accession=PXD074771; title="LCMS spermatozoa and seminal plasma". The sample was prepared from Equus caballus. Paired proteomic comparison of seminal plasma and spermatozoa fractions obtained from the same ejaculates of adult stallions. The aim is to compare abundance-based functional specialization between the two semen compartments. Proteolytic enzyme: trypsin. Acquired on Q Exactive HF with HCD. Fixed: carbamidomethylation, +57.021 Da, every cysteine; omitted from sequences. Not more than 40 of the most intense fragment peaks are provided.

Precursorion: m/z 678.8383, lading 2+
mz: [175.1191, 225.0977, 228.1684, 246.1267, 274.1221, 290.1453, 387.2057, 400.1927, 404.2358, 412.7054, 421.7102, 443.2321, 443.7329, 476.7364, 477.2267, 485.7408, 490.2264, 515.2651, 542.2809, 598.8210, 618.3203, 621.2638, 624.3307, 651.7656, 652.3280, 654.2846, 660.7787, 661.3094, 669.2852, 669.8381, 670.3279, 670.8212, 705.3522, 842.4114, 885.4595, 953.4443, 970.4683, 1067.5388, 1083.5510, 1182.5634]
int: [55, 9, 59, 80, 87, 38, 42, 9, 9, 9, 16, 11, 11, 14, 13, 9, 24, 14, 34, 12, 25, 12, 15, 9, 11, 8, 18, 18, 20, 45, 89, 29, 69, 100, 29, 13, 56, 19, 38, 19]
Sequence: CLLQHSKAEDR (99%)
Modifications: only the fixed ones | Intensity explained: 80% | Backbone bonds with an ion: 9 of 10 | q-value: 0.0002 | Neutral mass: 1355.662 Da | Residues whose order the peaks leave open: A8-E9
Ion assignments: 175.1191: y(1); 225.0977: HS internal; 246.1267: a(2); 274.1221: b(2); 290.1453: y(2); 387.2057: b(3); 412.7054: y(7)-H2O^2; 421.7102: y(7)^2; 476.7364: y(8)-H2O^2; 477.2267: y(8)-NH3^2; 485.7408: y(8)^2; 490.2264: y(4); 515.2651: b(4); 542.2809: y(9)^2; 598.8210: y(10)^2; 618.3203: y(5); 624.3307: a(5); 652.3280: b(5); 669.8381: parent-H2O^2; 670.3279: parent-NH3^2; 705.3522: y(6); 842.4114: y(7); 953.4443: y(8)-NH3; 970.4683: y(8); 1067.5388: b(9); 1083.5510: y(9); 1182.5634: b(10)